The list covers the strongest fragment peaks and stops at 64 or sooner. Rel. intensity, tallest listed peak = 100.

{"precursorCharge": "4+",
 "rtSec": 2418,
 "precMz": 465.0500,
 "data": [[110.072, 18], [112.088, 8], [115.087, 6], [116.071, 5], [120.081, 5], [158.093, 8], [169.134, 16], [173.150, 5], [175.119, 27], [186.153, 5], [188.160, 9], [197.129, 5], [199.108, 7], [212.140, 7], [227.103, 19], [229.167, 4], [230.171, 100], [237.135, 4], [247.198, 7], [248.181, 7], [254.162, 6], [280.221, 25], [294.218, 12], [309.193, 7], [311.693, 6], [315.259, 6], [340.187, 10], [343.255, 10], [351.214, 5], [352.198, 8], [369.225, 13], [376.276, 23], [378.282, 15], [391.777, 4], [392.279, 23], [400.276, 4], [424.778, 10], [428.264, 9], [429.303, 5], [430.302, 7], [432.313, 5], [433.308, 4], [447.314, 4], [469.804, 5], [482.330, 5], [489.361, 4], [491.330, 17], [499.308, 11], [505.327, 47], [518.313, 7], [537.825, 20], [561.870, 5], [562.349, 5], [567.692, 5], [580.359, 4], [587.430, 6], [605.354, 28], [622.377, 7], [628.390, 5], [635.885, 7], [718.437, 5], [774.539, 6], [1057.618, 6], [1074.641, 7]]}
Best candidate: (+229.16)-K(+229.16)PVPEILPRPPR
Estimated probability: 0.90
PTMs: a TMT 6/10/11-plex tag on the N-terminus and a TMT 6/10/11-plex tag on K1
Chemical formula: C81[13C]8H151N21[15N]2O19
Matched intensity: 53%
Cleavages seen: 7 of 11
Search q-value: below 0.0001
Protein: Voltage-dependent L-type calcium channel subunit alpha-1S (Cacna1s, Q02789)
Location: 18-29
Taxon: Mus musculus
Observed mass: 1856.171 Da
Peak labels:
- tag ion, 230.171
- b5 2+, 505.327
- y5-NH3, 605.354
- y1, 175.119
- b3 2+, 392.279
- y9 2+, 537.825
- y3, 369.225
- b1 2+, 294.218
- PEI internal, 340.187
- y7 2+, 424.778
- immonium R-NH3, 112.088
- y3-NH3, 352.198
- y1-NH3, 158.093
- y11 2+, 635.885
- y5, 622.377
- y9, 1074.641
- y5 2+, 311.693
- y2-H2O, 254.162
- y9-NH3, 1057.618
- b1, 587.430
- y3-H2O, 351.214
- y6-NH3, 718.437
- b6 2+, 561.870

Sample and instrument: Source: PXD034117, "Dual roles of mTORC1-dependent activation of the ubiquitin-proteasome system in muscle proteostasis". Taxon: Mus musculus. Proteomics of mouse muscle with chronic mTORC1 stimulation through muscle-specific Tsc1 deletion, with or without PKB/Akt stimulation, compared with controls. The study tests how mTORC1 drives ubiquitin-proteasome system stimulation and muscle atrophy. Sample conditions: material: skeletal muscle. Digestion of the proteins employed trypsin. For these measurements the instrument was Q Exactive HF.